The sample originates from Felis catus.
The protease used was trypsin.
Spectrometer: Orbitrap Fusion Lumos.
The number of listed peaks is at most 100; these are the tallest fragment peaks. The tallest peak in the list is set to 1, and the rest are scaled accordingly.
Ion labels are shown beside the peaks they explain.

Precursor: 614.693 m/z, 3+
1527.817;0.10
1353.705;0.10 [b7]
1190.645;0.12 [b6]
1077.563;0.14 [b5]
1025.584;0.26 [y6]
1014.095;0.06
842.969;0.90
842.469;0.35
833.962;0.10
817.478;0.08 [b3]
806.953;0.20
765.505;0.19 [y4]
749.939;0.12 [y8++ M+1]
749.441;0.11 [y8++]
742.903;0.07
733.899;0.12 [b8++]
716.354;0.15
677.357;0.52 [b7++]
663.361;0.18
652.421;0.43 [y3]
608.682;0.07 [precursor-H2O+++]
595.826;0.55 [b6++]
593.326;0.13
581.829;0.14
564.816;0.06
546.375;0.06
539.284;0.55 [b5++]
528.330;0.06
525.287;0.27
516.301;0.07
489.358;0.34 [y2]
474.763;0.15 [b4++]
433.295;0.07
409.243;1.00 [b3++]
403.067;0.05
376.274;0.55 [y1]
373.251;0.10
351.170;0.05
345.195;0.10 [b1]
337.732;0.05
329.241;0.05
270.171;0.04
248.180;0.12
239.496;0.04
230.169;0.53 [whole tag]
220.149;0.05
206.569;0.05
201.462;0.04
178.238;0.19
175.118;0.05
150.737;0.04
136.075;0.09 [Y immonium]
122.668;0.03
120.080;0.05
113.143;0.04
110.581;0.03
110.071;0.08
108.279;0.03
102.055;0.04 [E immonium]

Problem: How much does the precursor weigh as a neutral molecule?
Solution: It is 1841.057 Da, since (m/z − 1.00728) × 3 gives that value.

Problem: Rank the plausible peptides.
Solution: [TMT6plex]-DK[TMT6plex]DMELYLK[TMT6plex] (almost certain, 99%)

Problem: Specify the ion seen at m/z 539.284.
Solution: That peak, m/z 539.284, is b5++: the first 5 residues (DKDME), charge 2+.

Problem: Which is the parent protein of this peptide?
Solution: Rab-GAP TBC domain-containing protein (TBC1D13, A0ABI8AHB0), residues 297 to 305.